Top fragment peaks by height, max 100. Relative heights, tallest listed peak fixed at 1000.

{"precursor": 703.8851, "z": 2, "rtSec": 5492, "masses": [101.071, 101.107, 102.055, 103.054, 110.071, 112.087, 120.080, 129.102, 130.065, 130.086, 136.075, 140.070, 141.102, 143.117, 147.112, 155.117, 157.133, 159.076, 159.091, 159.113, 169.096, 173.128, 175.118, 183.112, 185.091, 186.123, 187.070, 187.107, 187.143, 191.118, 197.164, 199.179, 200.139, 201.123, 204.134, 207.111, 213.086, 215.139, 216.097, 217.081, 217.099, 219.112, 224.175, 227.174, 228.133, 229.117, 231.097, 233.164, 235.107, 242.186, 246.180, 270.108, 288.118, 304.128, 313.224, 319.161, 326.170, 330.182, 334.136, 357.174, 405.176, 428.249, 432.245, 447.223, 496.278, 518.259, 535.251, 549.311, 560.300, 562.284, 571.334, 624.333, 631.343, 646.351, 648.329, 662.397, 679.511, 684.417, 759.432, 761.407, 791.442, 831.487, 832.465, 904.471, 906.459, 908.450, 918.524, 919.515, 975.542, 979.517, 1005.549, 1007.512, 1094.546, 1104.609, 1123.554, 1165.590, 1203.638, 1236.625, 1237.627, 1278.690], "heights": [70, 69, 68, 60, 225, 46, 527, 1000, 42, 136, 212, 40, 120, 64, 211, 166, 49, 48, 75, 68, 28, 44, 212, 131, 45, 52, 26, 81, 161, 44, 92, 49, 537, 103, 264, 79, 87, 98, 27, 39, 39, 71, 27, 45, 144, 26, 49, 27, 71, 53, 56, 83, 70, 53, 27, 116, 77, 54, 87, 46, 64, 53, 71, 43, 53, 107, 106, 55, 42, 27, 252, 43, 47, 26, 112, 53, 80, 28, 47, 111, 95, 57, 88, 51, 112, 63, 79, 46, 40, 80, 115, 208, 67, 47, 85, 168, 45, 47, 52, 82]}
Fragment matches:
- y1, 147.112
- y2, 204.134
- y3, 319.161
- y4, 432.245
- y5, 535.251
- y6, 648.329
- y8, 832.465
- y9, 979.517
- y10, 1094.546
- y11, 1165.590
- y12, 1278.690
- b2, 242.186
- b3, 313.224
- b4, 428.249
- b6, 646.351
- b7, 759.432
- b9, 975.542
- b11, 1203.638
- y1-H2O, 129.102
- y1-NH3, 130.086
- y2-H2O, 186.123
- y2-NH3, 187.107
- b2-H2O, 224.175
- a1, 101.107
- LLC internal, 330.182
- ADF internal, 334.136
- ADFA internal, 405.176
- LADF internal, 447.223
- imm F, 120.080
Peptide: KLADFALLCLDGK (confidence 0.99)
Elemental formula: C64H107N15O18S; Matched intensity: 39%; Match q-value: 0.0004; Protein's organism: Homo sapiens; Neutral mass: 1405.756 Da; Stretches of unproven order: none

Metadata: The study covers Mycobacterium tuberculosis and Homo sapiens. The sample: extract: FASP tryptic digest. Peptides were produced with trypsin as the protease. MS/MS on Q Exactive, fragmentation by HCD.